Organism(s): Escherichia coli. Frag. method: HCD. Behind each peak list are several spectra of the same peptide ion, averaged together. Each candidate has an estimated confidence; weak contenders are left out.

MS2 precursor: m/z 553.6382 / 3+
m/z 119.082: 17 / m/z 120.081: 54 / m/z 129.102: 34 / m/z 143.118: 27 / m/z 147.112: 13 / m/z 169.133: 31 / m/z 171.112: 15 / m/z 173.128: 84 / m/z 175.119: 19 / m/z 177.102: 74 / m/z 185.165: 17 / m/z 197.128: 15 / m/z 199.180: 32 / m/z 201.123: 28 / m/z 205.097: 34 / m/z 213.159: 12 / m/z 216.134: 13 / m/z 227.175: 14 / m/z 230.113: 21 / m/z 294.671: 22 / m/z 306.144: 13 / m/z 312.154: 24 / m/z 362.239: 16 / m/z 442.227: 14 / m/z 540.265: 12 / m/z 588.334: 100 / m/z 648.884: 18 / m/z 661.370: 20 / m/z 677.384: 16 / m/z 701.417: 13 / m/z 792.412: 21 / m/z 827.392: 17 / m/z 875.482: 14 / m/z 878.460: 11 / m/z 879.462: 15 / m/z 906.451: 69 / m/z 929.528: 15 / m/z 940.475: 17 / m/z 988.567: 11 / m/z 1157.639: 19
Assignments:
* 147.112 = y1
* 362.239 = y3
* 588.334 = y5
* 294.671 = y5++
* 701.417 = y6
* 929.528 = y8
* 1157.639 = y10
* 677.384 = y12++
* 205.097 = b2
* 306.144 = b3
* 129.102 = y1-H2O
* 827.392 = b8-H2O
* 940.475 = b9-H2O
* 177.102 = a2
* 169.133 = int. PV-CO
* 197.128 = int. PV
* 199.180 = int. LL-CO
* 216.134 = int. SK
* 227.175 = int. LL
* 312.154 = int. PVD
* 442.227 = int. PESK
* 540.265 = int. PVDID
* 120.081 = imm F
Putative peptide: GFTPVDIDLLPESKK, 99%
PTMs: none
Theoretical neutral mass: 1657.8927 Da
Matched intensity: 59%
Bonds covered: 8 of 14